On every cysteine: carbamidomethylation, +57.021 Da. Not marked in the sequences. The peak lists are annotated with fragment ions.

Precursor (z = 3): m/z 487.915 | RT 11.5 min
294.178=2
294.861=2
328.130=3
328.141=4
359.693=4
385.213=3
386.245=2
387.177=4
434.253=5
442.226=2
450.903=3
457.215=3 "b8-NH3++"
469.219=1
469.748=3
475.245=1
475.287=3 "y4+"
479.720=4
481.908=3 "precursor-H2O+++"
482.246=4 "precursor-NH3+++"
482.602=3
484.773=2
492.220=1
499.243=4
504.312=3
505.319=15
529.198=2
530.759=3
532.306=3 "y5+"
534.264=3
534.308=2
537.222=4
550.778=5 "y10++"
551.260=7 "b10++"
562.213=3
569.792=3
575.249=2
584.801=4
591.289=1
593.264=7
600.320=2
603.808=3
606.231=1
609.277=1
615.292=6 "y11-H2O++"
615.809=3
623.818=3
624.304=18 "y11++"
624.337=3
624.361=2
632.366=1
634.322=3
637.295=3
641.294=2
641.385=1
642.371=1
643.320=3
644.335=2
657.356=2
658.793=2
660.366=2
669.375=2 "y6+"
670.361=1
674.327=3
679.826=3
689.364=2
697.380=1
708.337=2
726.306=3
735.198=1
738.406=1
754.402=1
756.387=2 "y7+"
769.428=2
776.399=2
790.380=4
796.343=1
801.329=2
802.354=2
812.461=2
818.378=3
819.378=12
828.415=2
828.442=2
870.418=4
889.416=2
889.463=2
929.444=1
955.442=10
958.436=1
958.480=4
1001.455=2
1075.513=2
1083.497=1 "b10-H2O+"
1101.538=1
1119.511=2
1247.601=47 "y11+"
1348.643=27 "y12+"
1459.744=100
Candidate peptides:
1. LTFSQESHGNITK (confidence 99%)
Molecular formula: C63H100N18O22
Calculated monoisotopic mass: 1460.7260 Da
Intensity explained: 28%
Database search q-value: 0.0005
Measured neutral mass: 1460.723 Da
Residues the ladder does not order: S4-E6, I11-K13
Probably co-isolated: GRYDTPQHPIFK, 3+, precursor 486.92. Ions: b4+ = 492.220; b5+ = 593.264; b7+ = 818.378; b8+ = 955.442

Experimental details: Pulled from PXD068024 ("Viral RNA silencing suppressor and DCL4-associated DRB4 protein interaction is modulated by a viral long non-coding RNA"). The sample under study is from Nicotiana benthamiana. Protease for the digest: trypsin.